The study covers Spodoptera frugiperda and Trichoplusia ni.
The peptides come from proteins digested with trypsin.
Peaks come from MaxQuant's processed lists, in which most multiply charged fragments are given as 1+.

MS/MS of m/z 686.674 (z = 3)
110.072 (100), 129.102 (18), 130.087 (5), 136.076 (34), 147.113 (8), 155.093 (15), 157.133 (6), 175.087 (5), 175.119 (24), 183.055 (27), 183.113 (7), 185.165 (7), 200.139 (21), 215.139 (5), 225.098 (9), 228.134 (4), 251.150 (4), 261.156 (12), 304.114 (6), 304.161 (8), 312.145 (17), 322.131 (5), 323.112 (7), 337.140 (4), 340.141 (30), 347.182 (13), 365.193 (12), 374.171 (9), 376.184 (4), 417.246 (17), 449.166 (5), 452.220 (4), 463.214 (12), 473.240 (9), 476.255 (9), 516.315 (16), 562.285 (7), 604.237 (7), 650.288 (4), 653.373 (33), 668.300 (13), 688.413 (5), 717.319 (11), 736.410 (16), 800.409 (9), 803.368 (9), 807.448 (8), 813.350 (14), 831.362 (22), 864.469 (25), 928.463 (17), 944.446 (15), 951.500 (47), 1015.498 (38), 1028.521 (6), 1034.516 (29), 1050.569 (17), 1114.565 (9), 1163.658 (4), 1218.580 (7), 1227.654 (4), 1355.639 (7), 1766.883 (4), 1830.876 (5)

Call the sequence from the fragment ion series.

The precursor appears at m/z 686.674 with charge 3+; its neutral mass is 2057.000 Da.

Take water plus a proton (19.018) as the start and read the y series from the C-terminus:
y1 175.119: +156.101 = R
y2 304.161: +129.042 = E
y3 417.246: +113.085 = L/I
y4 516.315: +99.069 = V
y5 653.373: +137.058 = H
y6 800.409: +147.036 = M(+15.99)
y? 928.463: +128.054 = perhaps Q, or A + G (order unknown)
y? 1015.498: +87.035 = S
y? 1114.565: +99.067 = V
y? 1227.654: +113.089 = L/I
y? 1830.876: +603.222 = a gap (residues unknown)
Gap from the last y ion to MH+: 227.13 = perhaps A + R, or L/I + N, or Q + V (order unknown)

The b series is read from the N-terminus and starts from a proton (1.007):
b2 228.134: +227.127 = perhaps A + R, or L/I + N, or Q + V (order unknown)
b3 365.193: +137.059 = H
b4 452.220: +87.027 = S
b6 668.300: +216.080 = perhaps D + T, or E + S (order unknown)
b7 831.362: +163.062 = Y
b8 944.446: +113.084 = L/I

Together the steps give <227.127>HS<216.080>YLVS<128.054>M[Oxidation]HVLER, with each open stretch written as its mass. I and L are not distinguished.

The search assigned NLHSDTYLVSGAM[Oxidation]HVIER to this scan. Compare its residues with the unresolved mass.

The gap of 227.127 is NL, calculated 227.127.
The gap of 216.080 is DT, calculated 216.075.
The gap of 128.054 is GA, calculated 128.059.
Its calculated mass is 2057.000 Da, and the precursor gives 2057.000.

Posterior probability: 99%
Matched peaks:
immonium H 110.07
immonium Y 136.08
y1 175.12
a2 200.14
internal-HS 225.10
b2 228.13
internal-LH 251.15
internal-SDT 304.11
y2 304.16
b3-H2O 347.18
b3 365.19
y3 417.25
b4 452.22
y4 516.32
b6-H2O 650.29
y5 653.37
b6 668.30
y6-CH4SO 736.41
y6 800.41
a7 803.37
y7-CH4SO 807.45
b7-H2O 813.35
b7 831.36
y8-CH4SO 864.47
y8 928.46
b8 944.45
y9-CH4SO 951.50
y9 1015.50
y10-CH4SO 1050.57
y10 1114.57
y11-CH4SO 1163.66
y11 1227.65
y16-CH4SO 1766.88
y16 1830.88